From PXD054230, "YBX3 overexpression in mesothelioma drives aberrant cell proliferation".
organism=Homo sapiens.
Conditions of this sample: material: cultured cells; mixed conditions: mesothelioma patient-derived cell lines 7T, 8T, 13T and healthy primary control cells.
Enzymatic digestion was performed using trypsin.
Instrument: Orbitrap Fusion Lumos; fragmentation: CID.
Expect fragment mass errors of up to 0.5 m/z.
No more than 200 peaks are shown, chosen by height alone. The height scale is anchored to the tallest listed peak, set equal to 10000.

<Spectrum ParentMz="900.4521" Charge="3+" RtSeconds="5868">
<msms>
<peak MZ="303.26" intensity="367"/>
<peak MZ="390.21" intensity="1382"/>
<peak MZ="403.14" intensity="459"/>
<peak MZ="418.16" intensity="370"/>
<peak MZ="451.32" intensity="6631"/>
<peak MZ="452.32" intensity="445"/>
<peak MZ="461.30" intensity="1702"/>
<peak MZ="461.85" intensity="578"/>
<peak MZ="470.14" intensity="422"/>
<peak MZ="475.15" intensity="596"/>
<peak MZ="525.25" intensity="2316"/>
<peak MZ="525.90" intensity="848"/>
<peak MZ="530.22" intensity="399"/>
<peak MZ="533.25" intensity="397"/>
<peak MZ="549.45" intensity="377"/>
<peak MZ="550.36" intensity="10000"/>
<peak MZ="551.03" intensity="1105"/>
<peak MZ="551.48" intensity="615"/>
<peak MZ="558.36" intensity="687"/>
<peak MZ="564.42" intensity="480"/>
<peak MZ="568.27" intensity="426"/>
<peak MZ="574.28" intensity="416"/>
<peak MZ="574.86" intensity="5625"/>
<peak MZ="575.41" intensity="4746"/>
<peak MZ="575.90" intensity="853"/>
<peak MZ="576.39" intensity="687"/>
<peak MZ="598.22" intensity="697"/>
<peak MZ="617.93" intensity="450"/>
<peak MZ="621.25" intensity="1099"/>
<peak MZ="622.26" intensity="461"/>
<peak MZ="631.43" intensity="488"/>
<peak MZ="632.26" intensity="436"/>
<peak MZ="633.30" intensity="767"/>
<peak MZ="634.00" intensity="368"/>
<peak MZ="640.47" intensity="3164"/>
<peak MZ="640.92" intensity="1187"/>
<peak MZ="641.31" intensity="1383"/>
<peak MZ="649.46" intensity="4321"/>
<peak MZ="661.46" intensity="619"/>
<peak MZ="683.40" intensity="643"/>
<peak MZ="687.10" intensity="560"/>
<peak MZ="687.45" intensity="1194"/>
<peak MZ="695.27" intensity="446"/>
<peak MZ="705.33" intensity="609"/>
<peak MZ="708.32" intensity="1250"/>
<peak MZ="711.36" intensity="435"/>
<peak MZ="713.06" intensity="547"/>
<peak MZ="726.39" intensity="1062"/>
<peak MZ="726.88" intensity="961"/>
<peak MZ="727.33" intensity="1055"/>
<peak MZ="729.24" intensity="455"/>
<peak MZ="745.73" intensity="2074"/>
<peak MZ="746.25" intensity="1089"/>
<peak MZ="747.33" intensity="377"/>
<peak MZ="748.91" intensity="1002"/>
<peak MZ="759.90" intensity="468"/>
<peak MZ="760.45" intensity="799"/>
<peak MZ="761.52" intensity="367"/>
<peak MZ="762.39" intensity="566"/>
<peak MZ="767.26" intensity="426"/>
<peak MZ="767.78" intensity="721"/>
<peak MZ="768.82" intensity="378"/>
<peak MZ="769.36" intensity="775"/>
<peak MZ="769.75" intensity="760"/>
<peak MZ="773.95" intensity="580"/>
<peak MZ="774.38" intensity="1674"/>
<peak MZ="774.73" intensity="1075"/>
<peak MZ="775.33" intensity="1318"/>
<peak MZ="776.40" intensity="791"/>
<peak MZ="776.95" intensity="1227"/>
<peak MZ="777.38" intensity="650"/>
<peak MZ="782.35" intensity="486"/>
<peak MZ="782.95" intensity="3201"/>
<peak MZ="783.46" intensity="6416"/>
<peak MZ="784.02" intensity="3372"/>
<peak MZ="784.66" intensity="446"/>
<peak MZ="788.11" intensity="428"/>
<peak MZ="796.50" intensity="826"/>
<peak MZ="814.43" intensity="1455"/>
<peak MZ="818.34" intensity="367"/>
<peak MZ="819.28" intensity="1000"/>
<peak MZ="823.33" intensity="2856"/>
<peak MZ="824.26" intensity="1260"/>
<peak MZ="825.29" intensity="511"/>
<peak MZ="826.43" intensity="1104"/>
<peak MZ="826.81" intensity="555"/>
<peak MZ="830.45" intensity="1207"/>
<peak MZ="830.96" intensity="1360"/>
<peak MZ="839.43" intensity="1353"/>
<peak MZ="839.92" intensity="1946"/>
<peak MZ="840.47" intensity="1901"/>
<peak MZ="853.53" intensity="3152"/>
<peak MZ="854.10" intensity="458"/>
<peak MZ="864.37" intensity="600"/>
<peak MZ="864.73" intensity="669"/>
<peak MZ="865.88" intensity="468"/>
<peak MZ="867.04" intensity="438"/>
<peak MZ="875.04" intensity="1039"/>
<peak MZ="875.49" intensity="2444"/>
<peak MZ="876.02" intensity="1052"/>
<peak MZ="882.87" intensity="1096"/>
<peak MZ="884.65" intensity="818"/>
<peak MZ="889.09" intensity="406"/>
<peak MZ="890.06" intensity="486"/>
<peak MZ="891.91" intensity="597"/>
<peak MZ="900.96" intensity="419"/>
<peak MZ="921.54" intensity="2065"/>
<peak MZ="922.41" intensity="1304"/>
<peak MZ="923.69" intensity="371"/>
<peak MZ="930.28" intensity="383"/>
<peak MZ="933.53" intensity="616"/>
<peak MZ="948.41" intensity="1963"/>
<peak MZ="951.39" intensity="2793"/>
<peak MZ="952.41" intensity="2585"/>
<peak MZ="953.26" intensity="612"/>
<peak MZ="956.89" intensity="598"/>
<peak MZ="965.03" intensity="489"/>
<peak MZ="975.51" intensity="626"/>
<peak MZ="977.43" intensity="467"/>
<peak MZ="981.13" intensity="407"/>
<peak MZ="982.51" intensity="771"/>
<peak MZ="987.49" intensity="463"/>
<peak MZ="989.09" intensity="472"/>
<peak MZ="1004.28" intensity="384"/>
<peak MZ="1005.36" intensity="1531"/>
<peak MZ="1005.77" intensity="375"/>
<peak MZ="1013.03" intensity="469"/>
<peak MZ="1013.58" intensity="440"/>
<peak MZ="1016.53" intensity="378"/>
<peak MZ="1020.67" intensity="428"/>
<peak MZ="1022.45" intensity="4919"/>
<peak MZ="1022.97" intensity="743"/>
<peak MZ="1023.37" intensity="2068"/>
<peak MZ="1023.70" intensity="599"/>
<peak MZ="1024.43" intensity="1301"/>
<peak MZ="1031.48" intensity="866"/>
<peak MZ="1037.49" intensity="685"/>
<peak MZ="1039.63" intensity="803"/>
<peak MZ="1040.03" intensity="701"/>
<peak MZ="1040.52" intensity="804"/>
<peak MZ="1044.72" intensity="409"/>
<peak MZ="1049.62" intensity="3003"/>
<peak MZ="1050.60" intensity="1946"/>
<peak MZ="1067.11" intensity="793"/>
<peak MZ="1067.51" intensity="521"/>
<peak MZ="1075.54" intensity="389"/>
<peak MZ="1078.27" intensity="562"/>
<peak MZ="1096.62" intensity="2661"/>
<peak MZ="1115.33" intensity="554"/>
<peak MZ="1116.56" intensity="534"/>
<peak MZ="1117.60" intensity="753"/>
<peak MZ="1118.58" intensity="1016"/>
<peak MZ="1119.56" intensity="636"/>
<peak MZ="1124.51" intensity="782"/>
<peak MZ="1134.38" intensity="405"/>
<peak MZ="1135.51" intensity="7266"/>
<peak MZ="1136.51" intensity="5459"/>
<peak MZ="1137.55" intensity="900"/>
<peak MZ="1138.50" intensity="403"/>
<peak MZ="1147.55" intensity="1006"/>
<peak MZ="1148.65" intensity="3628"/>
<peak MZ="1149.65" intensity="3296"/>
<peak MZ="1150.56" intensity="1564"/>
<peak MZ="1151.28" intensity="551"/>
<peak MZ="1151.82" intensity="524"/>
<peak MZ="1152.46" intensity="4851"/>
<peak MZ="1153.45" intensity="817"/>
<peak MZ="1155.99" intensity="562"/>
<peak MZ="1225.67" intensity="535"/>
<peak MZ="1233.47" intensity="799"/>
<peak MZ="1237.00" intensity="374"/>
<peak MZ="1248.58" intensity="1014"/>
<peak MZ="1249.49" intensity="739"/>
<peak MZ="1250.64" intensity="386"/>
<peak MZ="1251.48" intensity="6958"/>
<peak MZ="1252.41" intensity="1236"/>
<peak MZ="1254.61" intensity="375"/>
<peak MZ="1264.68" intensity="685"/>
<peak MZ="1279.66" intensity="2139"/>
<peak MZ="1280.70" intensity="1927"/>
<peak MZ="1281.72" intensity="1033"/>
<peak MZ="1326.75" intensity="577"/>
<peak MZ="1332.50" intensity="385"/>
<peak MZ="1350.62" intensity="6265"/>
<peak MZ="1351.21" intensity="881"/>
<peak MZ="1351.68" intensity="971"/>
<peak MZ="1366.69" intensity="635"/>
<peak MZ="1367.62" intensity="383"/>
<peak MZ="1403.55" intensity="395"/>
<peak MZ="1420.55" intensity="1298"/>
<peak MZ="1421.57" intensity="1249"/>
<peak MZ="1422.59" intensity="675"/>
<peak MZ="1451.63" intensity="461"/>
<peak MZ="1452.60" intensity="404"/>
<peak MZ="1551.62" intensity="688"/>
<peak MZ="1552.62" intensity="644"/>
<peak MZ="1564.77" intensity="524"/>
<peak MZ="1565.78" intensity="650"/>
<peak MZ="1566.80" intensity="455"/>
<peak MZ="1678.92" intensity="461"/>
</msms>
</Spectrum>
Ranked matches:
1. (tmtpro)-VEQLFQVMN(deam)GILAQDSAC(cam)SQR	low
Fragment matches:
303.26  y2
390.21  y3
550.36  y4
621.25  y5
708.32  y6
823.33  y7
951.39  y8
1022.45  y9
1135.51  y10
568.27  y10^2+
1248.58  y11
1420.55  y13
1551.62  y14
661.46  b3
921.54  b5
1049.62  b6
574.86  b7^2+
1279.66  b8
640.47  b8^2+
726.39  b10^2+
1564.77  b11
782.95  b11^2+
839.92  b12^2+
875.04  b13^2+
1040.52  b16^2+
1005.36  y9-NH3
830.45  b12-H2O^2+
1148.65  b7 or y20^2+
622.26  y5 13C
824.26  y7 13C
922.41  b5 13C
1050.60  b6 13C
1136.51  y10 13C
1249.49  y11 13C
1280.70  b8 13C
1421.57  y13 13C
1552.62  y14 13C